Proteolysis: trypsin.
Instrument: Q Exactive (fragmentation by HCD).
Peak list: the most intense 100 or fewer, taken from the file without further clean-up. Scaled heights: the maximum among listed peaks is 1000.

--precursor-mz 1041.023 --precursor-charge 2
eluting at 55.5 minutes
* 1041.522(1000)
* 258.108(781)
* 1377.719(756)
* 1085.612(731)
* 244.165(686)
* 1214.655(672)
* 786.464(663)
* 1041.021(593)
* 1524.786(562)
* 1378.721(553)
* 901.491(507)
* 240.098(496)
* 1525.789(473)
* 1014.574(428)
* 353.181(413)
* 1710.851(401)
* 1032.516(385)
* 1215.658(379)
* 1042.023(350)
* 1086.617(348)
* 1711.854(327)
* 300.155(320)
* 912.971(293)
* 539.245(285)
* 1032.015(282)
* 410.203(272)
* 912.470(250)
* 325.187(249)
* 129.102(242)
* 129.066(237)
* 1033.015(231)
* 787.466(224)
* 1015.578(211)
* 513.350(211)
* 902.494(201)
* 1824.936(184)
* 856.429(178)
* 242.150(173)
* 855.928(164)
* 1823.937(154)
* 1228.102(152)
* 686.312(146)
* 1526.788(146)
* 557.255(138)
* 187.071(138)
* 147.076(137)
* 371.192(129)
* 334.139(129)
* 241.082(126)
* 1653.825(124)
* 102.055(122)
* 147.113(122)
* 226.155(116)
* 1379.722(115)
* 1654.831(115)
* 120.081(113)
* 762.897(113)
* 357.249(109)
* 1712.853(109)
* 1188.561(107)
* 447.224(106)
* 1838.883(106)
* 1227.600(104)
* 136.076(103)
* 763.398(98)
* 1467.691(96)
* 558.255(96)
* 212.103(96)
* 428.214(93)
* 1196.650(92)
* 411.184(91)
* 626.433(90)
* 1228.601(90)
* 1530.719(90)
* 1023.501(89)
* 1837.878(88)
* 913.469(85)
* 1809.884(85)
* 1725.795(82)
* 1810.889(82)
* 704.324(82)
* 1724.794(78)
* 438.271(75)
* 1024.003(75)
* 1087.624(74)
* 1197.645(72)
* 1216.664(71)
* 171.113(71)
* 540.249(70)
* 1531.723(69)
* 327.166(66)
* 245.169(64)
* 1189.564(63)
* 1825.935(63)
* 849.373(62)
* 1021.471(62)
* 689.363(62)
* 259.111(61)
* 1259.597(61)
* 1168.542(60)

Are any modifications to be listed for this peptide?
Reportable modification: yes; carbamidomethylation on C12.

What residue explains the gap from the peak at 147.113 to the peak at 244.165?
Gap: 97.052 | Match: proline (P) | Residue mass: 97.053

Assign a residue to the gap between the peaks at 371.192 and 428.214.
That is a gap of 57.022, so it matches glycine (G) (residue mass 57.021).

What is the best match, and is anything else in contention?
EQLGEFYEALDC[Carbamidomethyl]LRIPK
Conf.: 99%
Other contenders: none found

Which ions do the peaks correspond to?
p++ isotope at 1041.52, b2 at 258.11, y11 at 1377.72, y9 at 1085.61, y2 at 244.17, y10 at 1214.66, y6 at 786.46, p++ at 1041.02, y12 at 1524.79, y11 isotope at 1378.72, y7 at 901.49, b2-H2O at 240.10, y12 isotope at 1525.79, y8 at 1014.57, b3-H2O at 353.18, y14 at 1710.85, p-H2O++ isotope at 1032.52, y10 isotope at 1215.66, p++ 2nd isotope at 1042.02, y9 isotope at 1086.62, y14 isotope at 1711.85, int. LGE at 300.16, y15++ isotope at 912.97, b5-H2O at 539.25, p-H2O++ at 1032.02, b4-H2O at 410.20, y15++ at 912.47, y1-H2O at 129.10, p-H2O++ 2nd isotope at 1033.02, y6 isotope at 787.47, y8 isotope at 1015.58, y4 at 513.35, y7 isotope at 902.49, y15 isotope at 1824.94, y14++ isotope at 856.43, int. QL at 242.15, y14++ at 855.93, y15 at 1823.94, b6-H2O at 686.31, y12 2nd isotope at 1526.79, b5 at 557.26, int. GE at 187.07, b3 at 371.19, int. GEF at 334.14, b2-NH3 at 241.08, y13 at 1653.83, a1 at 102.06, y1 at 147.11, y2-H2O at 226.16, y11 2nd isotope at 1379.72, y13 isotope at 1654.83, imm. F at 120.08, y12++ at 762.90, y3 at 357.25, y14 2nd isotope at 1712.85, int. LGEF at 447.22, b15 isotope at 1838.88, imm. Y at 136.08, y12++ isotope at 763.40, b5 isotope at 558.26, b4 at 428.21, y10-H2O at 1196.65, b4-NH3 at 411.18, y5 at 626.43, b15 at 1837.88, y15++ 2nd isotope at 913.47, a15 at 1809.88, b14 isotope at 1725.80, a15 isotope at 1810.89, b6 at 704.32, b14 at 1724.79, y9 2nd isotope at 1087.62, y10-H2O isotope at 1197.65, y10 2nd isotope at 1216.66, int. LG at 171.11, b5-H2O isotope at 540.25, y2 isotope at 245.17, y15 2nd isotope at 1825.94, b7-H2O at 849.37, y11++ at 689.36, b2 isotope at 259.11

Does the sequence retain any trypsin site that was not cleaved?
1, located after R14.

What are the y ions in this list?
y1, y2, y3, y4, y5, y6, y7, y8, y9, y10, y11, y12, y13, y14 and y15.

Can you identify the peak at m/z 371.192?
The ion at m/z 371.192 is b3, corresponding to the first 3 residues (EQL), charge 1+.